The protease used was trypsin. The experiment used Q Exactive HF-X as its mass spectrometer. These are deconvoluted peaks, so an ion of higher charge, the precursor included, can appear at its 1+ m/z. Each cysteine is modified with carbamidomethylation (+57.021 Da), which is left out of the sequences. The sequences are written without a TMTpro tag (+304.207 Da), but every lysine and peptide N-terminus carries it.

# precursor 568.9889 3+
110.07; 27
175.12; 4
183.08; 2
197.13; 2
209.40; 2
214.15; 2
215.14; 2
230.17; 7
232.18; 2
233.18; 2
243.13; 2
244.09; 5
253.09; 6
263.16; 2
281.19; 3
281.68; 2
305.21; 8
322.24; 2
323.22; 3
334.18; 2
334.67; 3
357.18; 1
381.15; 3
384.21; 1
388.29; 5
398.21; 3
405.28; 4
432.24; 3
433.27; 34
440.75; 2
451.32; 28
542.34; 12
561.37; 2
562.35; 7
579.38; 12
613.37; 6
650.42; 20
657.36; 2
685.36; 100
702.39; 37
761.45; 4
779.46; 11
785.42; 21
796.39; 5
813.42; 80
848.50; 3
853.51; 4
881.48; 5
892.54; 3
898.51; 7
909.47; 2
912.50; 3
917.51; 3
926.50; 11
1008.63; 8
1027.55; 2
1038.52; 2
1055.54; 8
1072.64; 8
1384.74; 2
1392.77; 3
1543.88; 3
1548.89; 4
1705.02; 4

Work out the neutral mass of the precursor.
Applying (m/z − 1.00728) × 3 yields 1703.945 Da.

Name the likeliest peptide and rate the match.
QHDQLEAQK (confident, 99%)

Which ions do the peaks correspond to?
mz,ion
451.32,y1
579.38,y2
650.42,y3
779.46,y4
892.54,y5
433.27,b1
685.36,b3
813.42,b4
926.50,b5
1055.54,b6
561.37,y2-H2O
562.35,y2-NH3
281.68,y2-NH3 2+
761.45,y4-H2O
334.18,b3-H2O 2+
334.67,b3-NH3 2+
796.39,b4-NH3
398.21,b4-H2O 2+
909.47,b5-NH3
1038.52,b6-NH3
405.28,a1
542.34,a2
657.36,a3
785.42,a4
898.51,a5
1027.55,a6
215.14,internal LE-CO
243.13,internal LE
244.09,internal DQ
253.09,internal HD
357.18,internal DQL
381.15,internal HDQ
110.07,imm. H
305.21,whole tag

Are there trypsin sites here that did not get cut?
No.

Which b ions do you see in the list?
b1, b3, b4, b5 and b6.